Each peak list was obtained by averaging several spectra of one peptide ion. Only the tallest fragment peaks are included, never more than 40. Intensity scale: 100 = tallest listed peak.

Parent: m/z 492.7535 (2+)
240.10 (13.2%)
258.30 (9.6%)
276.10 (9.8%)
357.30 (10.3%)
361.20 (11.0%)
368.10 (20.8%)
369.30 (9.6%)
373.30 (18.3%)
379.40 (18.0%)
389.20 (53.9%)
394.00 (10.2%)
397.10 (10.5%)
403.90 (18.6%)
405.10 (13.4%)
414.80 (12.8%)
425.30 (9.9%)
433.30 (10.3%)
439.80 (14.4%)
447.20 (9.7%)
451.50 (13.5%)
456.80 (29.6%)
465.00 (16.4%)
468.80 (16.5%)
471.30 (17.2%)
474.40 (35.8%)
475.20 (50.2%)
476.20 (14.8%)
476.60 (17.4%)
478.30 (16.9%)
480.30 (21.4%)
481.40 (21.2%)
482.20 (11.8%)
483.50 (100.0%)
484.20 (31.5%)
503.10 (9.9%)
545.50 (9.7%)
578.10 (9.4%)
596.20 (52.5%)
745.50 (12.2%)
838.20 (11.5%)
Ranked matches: {"Q(pyro)QQEVLEK": "98%"}
Monoisotopic mass: 983.4924 Da
Share of listed intensity explained: 35%
Cleavages seen: 4 of 7
Protein match: Probable high-affinity hexose transporter ght8, mitochondrial (ght8, Q9P3U7)
Position in protein: 487-494
Protein's organism: Schizosaccharomyces pombe
Peaks accounted for: 240.10 -> b2 | 276.10 -> y2 | 368.10 -> b3 | 373.30 -> y6 2+ | 389.20 -> y3 | 483.50 -> parent-H2O 2+ | 596.20 -> b5 | 745.50 -> y6

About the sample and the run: Taxon: Schizosaccharomyces pombe. Spectra were acquired by CID fragmentation. Expect fragment mass errors of up to 0.5 m/z.